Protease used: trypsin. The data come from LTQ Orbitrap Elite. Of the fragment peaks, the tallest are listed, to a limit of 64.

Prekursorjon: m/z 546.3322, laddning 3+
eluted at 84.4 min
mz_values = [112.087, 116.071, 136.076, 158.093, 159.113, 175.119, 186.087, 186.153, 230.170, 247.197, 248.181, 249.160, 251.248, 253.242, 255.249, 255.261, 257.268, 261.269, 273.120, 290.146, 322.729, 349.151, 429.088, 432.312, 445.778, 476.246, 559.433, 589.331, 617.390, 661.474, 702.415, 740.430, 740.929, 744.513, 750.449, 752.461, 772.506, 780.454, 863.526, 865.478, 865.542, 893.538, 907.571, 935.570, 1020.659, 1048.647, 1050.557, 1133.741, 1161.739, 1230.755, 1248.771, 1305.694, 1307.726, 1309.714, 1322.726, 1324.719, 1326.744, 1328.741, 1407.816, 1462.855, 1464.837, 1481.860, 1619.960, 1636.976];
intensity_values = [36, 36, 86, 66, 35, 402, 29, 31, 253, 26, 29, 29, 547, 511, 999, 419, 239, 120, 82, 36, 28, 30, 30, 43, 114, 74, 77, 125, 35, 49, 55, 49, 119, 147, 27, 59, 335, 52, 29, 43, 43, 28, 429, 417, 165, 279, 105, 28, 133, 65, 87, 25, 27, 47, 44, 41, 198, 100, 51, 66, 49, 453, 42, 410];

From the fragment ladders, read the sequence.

At charge 3+, a precursor m/z of 546.3322 gives a neutral mass of 1635.975 Da.

Take water plus a proton (19.018) as the start and read the y series from the C-terminus:
y1 175.119: +156.101 = R
y2 290.146: +115.027 = D
y4 476.246: +186.100 = maybe S + V; order not shown
y5 589.331: +113.085 = L/I
y6 702.415: +113.084 = L/I
y7 865.478: +163.063 = Y
y9 1050.557: +185.079 = maybe A + N, or G + Q; order not shown
From the last y ion up to MH+: 586.43 = K(+229.16) with the terminal +229.16

The b-ion series, read from the N-terminus, with a start of 1.007 (one proton):
b(n) 772.506: +771.499 = a gap, left open
b(n) 935.570: +163.064 = Y
b(n) 1048.647: +113.077 = L/I
b(n) 1161.739: +113.092 = L/I
b(n) 1248.771: +87.032 = S
b(n) 1462.855: +214.084 = maybe D + V; order not shown
From the last b ion up to MH+ less water: 156.12 = R

From b 1248.771, y 290.146 and the neutral mass: 99.07 = V

From these steps alone: [+229.1629]-K[+229.1629][185.079 Da]YLLSVDR. L is written for L/I.

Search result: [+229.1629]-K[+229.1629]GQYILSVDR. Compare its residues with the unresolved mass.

185.079 = GQ (calculated 185.080)
The peptide's calculated mass is 1635.971 Da.

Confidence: 99%
Peak labels: immonium R-NH3 = 112.087, immonium Y = 136.076, y1-NH3+ = 158.093, y1+ = 175.119, cleaved tag = 230.170, y2-NH3+ = 273.120, y2+ = 290.146, b2++ = 322.729, int. GQY = 349.151, y4+ = 476.246, a1+ = 559.433, y5+ = 589.331, y6+ = 702.415, a3+ = 744.513, b3+ = 772.506, y7+ = 865.478, a4+ = 907.571, b4+ = 935.570, a5+ = 1020.659, b5+ = 1048.647, y9+ = 1050.557, a6+ = 1133.741, b6+ = 1161.739, b7-H2O+ = 1230.755, b7+ = 1248.771, b9+ = 1462.855, prec+ = 1636.976